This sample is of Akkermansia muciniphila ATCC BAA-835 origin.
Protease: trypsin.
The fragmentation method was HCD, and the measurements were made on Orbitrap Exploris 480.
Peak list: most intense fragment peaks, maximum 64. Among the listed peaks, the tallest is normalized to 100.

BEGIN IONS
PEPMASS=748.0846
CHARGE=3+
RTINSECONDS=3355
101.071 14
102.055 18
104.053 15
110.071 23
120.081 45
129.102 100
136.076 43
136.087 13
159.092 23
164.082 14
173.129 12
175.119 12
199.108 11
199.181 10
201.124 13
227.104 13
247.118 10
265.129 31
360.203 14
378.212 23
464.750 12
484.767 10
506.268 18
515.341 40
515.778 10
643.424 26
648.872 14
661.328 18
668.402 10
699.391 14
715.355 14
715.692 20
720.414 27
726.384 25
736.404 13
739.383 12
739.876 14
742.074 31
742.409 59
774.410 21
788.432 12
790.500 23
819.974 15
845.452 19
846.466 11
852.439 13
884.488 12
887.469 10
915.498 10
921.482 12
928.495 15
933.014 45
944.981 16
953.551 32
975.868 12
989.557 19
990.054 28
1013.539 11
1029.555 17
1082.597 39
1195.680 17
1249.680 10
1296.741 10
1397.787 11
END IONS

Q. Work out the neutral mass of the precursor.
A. The expression (m/z − 1.00728) × 3 evaluates to 2241.232 Da.

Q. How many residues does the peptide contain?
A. Its length is 20 residues.

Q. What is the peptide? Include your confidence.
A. {"(+26.02)-HTLPEGLATTLEYFKGILGR": "strong"}

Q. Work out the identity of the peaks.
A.
* 175.12 = y1
* 643.42 = y6
* 790.50 = y7
* 953.55 = y8
* 1082.60 = y9
* 1195.68 = y10
* 1296.74 = y11
* 648.87 = y11^2
* 1397.79 = y12
* 699.39 = y12^2
* 819.97 = y15^2
* 884.49 = y16^2
* 933.01 = y17^2
* 989.56 = y18^2
* 164.08 = b1
* 265.13 = b2
* 378.21 = b3
* 661.33 = b6
* 774.41 = b7
* 845.45 = b8
* 247.12 = b2-H2O
* 360.20 = b3-H2O
* 928.50 = b9-H2O
* 464.75 = b9-H2O^2
* 1029.56 = b10-H2O
* 136.09 = a1
* 742.07 = p-H2O^3
* 742.41 = p-NH3^3
* 199.11 = int PE-CO
* 227.10 = int PE
* 102.06 = imm(E)
* 110.07 = imm(H)
* 120.08 = imm(F)
* 136.08 = imm(Y)
* 990.05 = y18^2 iso1

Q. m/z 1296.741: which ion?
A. You are looking at y11 at m/z 1296.741, which corresponds to the last 11 residues (TLEYFKGILGR), charge 1+.